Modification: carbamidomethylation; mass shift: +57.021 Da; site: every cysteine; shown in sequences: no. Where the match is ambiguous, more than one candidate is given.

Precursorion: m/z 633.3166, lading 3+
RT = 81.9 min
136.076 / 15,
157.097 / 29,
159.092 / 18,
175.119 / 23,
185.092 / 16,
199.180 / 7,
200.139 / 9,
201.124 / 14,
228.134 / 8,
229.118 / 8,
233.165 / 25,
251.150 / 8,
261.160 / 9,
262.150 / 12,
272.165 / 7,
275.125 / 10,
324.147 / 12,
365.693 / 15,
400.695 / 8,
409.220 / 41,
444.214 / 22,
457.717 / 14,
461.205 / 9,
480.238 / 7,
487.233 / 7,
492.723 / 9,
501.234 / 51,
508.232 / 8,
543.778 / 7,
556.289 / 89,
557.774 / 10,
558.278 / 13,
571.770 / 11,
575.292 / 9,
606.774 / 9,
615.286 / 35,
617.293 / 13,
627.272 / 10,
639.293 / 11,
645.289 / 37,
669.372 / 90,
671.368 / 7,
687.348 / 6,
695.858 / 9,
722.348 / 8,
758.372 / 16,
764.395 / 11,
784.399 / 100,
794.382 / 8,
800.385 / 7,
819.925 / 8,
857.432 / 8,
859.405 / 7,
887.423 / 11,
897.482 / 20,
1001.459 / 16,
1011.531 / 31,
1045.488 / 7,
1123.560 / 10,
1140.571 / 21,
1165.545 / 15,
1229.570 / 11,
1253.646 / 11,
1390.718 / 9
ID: SPWHHIENLDLFFSR
Conf.: near certain
Monoisotopic mass: 1896.9271 Da
Precursor mass error: +0.4 ppm
Intensity explained: 85%
Assignments: 175.12 [y1] | 262.15 [y2] | 409.22 [y3] | 556.29 [y4] | 669.37 [y5] | 784.40 [y6] | 897.48 [y7] | 1011.53 [y8] | 1140.57 [y9] | 1253.65 [y10] | 1390.72 [y11] | 695.86 [y11++] | 764.40 [y12++] | 857.43 [y13++] | 185.09 [b2] | 508.23 [b4] | 645.29 [b5] | 758.37 [b6] | 887.42 [b7] | 444.21 [b7++] | 1001.46 [b8] | 501.23 [b8++] | 557.77 [b9++] | 1229.57 [b10] | 615.29 [b10++] | 1123.56 [y9-NH3] | 687.35 [y11-NH3++] | 627.27 [b5-H2O] | 492.72 [b8-NH3++] | 606.77 [b10-NH3++] | 157.10 [a2] | 480.24 [a4] | 617.29 [a5] | 200.14 [NL-CO internal] | 201.12 [LD-CO internal] | 228.13 [NL internal] | 229.12 [LD internal] | 233.17 [LF-CO internal] | 251.15 [HI internal] | 261.16 [LF internal] | 275.13 [HH internal] | 324.15 [WH internal] | 461.21 [WHH internal] | 800.39 [PWHHIE internal] | 159.09 [imm. W] | 558.28 [b9++ M+1]

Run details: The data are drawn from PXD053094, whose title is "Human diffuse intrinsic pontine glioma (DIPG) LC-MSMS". The sample analysed here came from Homo sapiens. Sample conditions: material: anti-Flag immunoprecipitate from whole-cell lysate; extract: Flag affinity pull-down, SDS-PAGE gel bands. Protease for the digest: trypsin. Note that the data were acquired on Q Exactive HF with HCD fragmentation.